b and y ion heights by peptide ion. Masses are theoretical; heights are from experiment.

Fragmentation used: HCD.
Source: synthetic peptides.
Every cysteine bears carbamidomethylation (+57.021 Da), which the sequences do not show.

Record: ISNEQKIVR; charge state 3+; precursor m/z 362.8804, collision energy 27
mz[175.119]=11 [y1]
mz[201.123]=2 [b2]
mz[258.187]=1 [y4²⁺]
mz[274.187]=11 [y2]
mz[322.216]=1 [y5²⁺]
mz[386.737]=4 [y6²⁺]
mz[387.271]=17 [y3]
mz[443.759]=15 [y7²⁺]
mz[487.275]=100 [y8²⁺]
mz[515.366]=14 [y4]
mz[643.425]=13 [y5]
mz[700.362]=2 [b6]
mz[772.468]=10 [y6]

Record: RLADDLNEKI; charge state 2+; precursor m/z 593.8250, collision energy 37
mz[132.102]=2 [y1]
mz[260.197]=20 [y2]
mz[270.192]=3 [b2]
mz[341.230]=6 [b3]
mz[389.239]=2 [y3]
mz[456.257]=28 [b4]
mz[464.230]=1 [b8²⁺]
mz[503.282]=3 [y4]
mz[528.278]=1 [b9²⁺]
mz[571.283]=100 [b5]
mz[616.366]=2 [y5]
mz[684.367]=34 [b6]
mz[731.393]=1 [y6]
mz[798.410]=51 [b7]
mz[927.453]=48 [b8]
mz[1055.548]=4 [b9]

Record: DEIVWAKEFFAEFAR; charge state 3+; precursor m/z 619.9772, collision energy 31
mz[175.119]=7 [y1]
mz[245.077]=100 [b2]
mz[246.156]=5 [y2]
mz[261.637]=1 [y4²⁺]
mz[297.156]=1 [y5²⁺]
mz[358.161]=40 [b3]
mz[370.690]=2 [y6²⁺]
mz[393.224]=20 [y3]
mz[457.229]=9 [b4]
mz[486.245]=1 [b8²⁺]
mz[522.267]=24 [y4]
mz[572.793]=27 [y9²⁺]
mz[593.304]=44 [y5]
mz[608.311]=21 [y10²⁺]
mz[643.309]=3 [b5]
mz[701.351]=55 [y11²⁺]
mz[714.346]=3 [b6]
mz[740.373]=30 [y6]
mz[750.885]=41 [y12²⁺]
mz[807.427]=17 [y13²⁺]
mz[842.441]=1 [b7]
mz[887.441]=25 [y7]
mz[971.483]=8 [b8]
mz[1016.484]=28 [y8]
mz[1118.552]=4 [b9]
mz[1144.579]=11 [y9]
mz[1215.616]=12 [y10]
mz[1401.695]=1 [y11]

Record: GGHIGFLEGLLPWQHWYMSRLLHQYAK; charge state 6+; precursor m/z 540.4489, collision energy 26
mz[147.113]=3 [y1]
mz[218.150]=1 [y2]
mz[252.109]=3 [b3]
mz[285.145]=2 [b6²⁺]
mz[341.687]=5 [b7²⁺]
mz[365.193]=3 [b4]
mz[406.208]=5 [b8²⁺]
mz[422.215]=5 [b5]
mz[434.719]=2 [b9²⁺]
mz[491.261]=2 [b10²⁺]
mz[532.610]=3 [y12³⁺]
mz[547.803]=1 [b11²⁺]
mz[558.320]=1 [y9²⁺]
mz[569.283]=30 [b6]
mz[578.296]=2 [y13³⁺]
mz[620.982]=2 [y14³⁺]
mz[623.840]=2 [y10²⁺]
mz[646.331]=1 [y5]
mz[682.367]=17 [b7]
mz[683.009]=7 [y15³⁺]
mz[705.372]=5 [y11²⁺]
mz[715.360]=100 [y16³⁺]
mz[753.054]=11 [y17³⁺]
mz[753.399]=16 [b14²⁺]
mz[798.411]=3 [y12²⁺]
mz[811.410]=2 [b8]
mz[866.941]=3 [y13²⁺]
mz[868.431]=4 [b9]
mz[930.970]=2 [y14²⁺]
mz[981.515]=2 [b10]
mz[1024.010]=1 [y15²⁺]

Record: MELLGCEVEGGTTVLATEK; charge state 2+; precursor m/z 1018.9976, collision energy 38
mz[147.113]=7 [y1]
mz[261.090]=100 [b2]
mz[276.155]=6 [y2]
mz[374.174]=37 [b3]
mz[377.203]=15 [y3]
mz[448.240]=17 [y4]
mz[487.258]=2 [b4]
mz[561.324]=21 [y5]
mz[660.393]=6 [y6]
mz[761.440]=5 [y7]
mz[862.488]=1 [y8]
mz[976.531]=12 [y10]
mz[1105.573]=9 [y11]
mz[1204.642]=5 [y12]
mz[1550.737]=2 [y15]